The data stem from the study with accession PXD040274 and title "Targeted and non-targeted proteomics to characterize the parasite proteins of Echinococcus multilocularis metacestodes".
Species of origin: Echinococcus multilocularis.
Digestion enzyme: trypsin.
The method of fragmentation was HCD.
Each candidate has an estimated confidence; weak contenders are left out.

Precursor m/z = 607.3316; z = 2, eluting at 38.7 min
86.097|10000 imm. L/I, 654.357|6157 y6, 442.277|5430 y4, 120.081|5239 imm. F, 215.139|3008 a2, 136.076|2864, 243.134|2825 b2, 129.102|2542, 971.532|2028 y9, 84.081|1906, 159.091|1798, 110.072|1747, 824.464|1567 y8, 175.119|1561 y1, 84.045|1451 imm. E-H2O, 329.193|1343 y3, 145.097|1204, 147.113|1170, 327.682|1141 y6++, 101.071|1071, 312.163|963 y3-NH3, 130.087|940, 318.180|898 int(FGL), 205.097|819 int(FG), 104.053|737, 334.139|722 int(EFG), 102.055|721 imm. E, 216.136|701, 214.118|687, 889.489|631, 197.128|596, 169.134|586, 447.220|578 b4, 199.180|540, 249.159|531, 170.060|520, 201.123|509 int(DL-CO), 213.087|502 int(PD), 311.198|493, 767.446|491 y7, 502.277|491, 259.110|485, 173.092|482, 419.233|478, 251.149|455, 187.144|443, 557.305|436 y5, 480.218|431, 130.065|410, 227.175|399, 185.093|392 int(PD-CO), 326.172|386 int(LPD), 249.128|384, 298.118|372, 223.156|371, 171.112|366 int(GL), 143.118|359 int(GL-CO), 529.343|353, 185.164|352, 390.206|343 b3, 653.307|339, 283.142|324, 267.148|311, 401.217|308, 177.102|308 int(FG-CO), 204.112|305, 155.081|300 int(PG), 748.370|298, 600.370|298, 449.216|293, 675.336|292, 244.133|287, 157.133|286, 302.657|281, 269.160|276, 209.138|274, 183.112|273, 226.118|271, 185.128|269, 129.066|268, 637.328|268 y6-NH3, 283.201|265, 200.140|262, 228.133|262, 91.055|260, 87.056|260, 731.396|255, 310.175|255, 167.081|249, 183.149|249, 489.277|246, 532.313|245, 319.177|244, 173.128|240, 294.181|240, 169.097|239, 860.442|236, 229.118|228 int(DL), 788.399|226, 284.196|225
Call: IEFGLPDLPGR (confidence 0.99)
Modified residues: none | Molecular formula: C56H88N14O16 | Theoretical neutral mass: 1212.6503 Da | Mass error: -1.3 ppm | Species: Echinococcus multilocularis | Neutral mass: 1212.649 Da | Order not fixed by the main ion series: I1-E2, P9-G10